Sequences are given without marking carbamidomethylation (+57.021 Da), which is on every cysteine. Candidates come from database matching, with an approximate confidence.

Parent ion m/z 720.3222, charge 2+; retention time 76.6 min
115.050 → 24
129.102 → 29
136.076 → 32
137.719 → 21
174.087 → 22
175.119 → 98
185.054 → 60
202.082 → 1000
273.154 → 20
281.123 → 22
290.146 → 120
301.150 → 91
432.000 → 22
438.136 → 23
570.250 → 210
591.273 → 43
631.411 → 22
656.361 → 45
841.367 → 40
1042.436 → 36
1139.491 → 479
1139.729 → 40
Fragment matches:
175.119  y1 +R
290.146  y2 +D
591.273  y5 +SVD
841.367  y7 +SY
1042.436  y9 +SN
1139.491  y10 +P
570.250  y10 2+
202.082  b2 +SN
301.150  b3 +V
185.054  b2-NH3
174.087  a2
273.154  a3
136.076  immonium Y
Plausible peptides:
  SNVPSNSYSVDDR: 0.99
Modifications: none
Formula: C58H90N18O25
Calculated mass: 1438.6325 Da
Precursor error: -1.8 ppm
Explained intensity: 90%
Order taken from the database: S1-N2, S5-N6, S7-Y8, S9-D11

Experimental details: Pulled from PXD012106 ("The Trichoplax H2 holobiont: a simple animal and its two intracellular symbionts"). Taxonomy: Trichoplax sp. H2. Conditions of this sample: material: whole animals. Digestion protease: trypsin. MS instrument: Q Exactive | fragmentation: HCD.